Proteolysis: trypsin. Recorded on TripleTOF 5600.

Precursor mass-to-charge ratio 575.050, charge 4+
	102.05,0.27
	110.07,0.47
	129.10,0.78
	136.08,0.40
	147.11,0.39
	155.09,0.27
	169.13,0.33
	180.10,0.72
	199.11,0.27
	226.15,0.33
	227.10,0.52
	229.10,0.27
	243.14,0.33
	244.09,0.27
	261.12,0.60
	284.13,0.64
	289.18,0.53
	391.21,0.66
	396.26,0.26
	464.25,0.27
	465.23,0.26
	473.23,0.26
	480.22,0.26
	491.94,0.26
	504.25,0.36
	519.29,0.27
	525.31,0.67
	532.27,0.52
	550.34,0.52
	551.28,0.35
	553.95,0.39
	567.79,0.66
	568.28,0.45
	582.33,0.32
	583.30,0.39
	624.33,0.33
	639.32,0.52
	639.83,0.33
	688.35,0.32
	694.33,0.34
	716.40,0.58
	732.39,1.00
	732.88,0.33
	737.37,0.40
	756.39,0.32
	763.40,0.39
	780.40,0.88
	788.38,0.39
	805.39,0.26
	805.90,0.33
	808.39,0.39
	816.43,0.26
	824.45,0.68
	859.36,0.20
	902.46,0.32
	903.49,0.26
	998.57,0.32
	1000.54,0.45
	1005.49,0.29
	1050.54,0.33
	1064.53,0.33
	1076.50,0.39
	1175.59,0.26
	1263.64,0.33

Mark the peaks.
y7 780.40, y1-H2O 129.10, b8 824.45, b5 525.31, y11++ 567.79, y10++ 532.27, y14++ 737.37, y1 147.11, y16+++ 553.95, y12++ 624.33, b10 1050.54, imm E 102.05, internal EGG 244.09, y4 519.29, b17++ 816.43, b4 396.26, b9-H2O 903.49

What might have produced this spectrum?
{"APKVEIEGPEIAGPEGGFKM(+15.99)PK": "99%"}

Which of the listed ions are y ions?
y1, y4, y7, y10, y11, y12, y14 and y16.

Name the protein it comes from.
LOW QUALITY PROTEIN: neuroblast differentiation-associated protein AHNAK-like (LOC109077176, A0A9R0ADB4), residues 977 to 998 (not unique: other genes encoding it, 4).

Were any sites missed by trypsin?
The number of missed sites is 2: after K3 and K19.

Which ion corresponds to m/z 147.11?
You are looking at y1 at m/z 147.11, which corresponds to the last residue (K), charge 1+.